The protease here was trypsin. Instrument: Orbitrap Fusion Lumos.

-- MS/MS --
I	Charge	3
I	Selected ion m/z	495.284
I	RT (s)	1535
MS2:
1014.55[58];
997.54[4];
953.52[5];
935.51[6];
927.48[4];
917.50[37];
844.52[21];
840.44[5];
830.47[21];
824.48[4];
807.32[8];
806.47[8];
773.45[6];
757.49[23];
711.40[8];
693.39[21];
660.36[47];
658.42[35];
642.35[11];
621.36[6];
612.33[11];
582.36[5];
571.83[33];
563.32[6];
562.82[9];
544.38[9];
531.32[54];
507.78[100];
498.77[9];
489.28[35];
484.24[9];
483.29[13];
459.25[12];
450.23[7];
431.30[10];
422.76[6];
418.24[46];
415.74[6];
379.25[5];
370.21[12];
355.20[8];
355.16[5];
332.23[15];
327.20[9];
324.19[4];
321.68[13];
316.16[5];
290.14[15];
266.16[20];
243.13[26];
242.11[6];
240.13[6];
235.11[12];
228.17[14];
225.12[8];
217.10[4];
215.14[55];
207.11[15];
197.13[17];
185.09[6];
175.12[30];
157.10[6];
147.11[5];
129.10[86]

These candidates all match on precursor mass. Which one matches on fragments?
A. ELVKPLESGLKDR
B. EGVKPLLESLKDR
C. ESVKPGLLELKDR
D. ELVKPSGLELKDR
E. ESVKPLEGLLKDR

D fits best. Matched b and y ions stand at 13 for A, 6 for B, 10 for C, 19 for D and 9 for E.

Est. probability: 99%
What each peak is:
157.10 int(PS-CO)
175.12 y1
185.09 int(PS)
215.14 a2
225.12 b2-H2O
228.17 int(VK)
242.11 int(PSG)
243.13 b2
266.16 y4^2
290.14 y2
321.68 y5-H2O^2
324.19 b3-H2O
355.20 int(PSGL)
370.21 int(KPSG)
415.74 y7^2
418.24 y3
459.25 y8^2
484.24 int(PSGLE)
489.28 p-H2O^3
498.77 y9-H2O^2
507.78 y9^2
531.32 y4
562.82 y10-H2O^2
563.32 y10-NH3^2
571.83 y10^2
621.36 y11^2
642.35 y5-H2O
660.36 y5
693.39 b7-H2O
711.40 b7
773.45 y6
806.47 b8-H2O
824.48 b8
830.47 y7
917.50 y8
935.51 b9-H2O
953.52 b9
1014.55 y9